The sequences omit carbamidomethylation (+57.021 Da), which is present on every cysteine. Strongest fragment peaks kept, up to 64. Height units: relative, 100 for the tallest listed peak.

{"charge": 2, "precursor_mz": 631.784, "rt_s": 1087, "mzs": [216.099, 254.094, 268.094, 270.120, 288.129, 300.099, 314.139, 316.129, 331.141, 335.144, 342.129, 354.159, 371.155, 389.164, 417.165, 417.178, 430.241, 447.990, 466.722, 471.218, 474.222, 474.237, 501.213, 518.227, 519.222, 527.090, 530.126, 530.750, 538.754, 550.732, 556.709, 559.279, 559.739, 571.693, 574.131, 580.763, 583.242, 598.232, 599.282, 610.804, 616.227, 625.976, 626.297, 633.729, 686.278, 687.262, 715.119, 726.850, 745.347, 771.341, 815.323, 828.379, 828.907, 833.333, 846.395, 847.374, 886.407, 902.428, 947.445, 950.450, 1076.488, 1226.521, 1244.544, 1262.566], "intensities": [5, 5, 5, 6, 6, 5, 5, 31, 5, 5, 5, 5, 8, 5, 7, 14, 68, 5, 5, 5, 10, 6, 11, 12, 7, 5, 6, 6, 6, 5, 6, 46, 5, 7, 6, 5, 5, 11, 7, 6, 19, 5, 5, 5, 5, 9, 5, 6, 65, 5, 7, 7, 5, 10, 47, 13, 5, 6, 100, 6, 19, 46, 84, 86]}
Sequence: WETTDAEPGTR, 0.99
Mods: none
Molecular formula: C53H79N15O21
Monoisotopic mass: 1261.5575 Da
Share of listed intensity explained: 57%
Organism: Caulobacter vibrioides
Precursor neutral mass: 1261.553 Da
Order taken from the database: D5-A6, P8-R11
Fragment assignments: 430.241: y4 | 559.279: y5 | 745.347: y7 | 846.395: y8 | 947.445: y9 | 474.222: y9++ | 1076.488: y10 | 538.754: y10++ | 316.129: b2 | 417.178: b3 | 518.227: b4 | 833.333: b7 | 828.379: y8-H2O | 686.278: b6-H2O | 815.323: b7-H2O | 1262.566: p | 389.164: int TTDA | 417.165: int TDAE

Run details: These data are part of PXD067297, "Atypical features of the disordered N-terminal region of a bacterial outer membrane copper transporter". In terms of species, the sample is from Caulobacter vibrioides NA1000. Recorded for this sample: strain: NA1000; medium: PYE. The proteins were cleaved with trypsin. The experiment used timsTOF Pro as its mass spectrometer.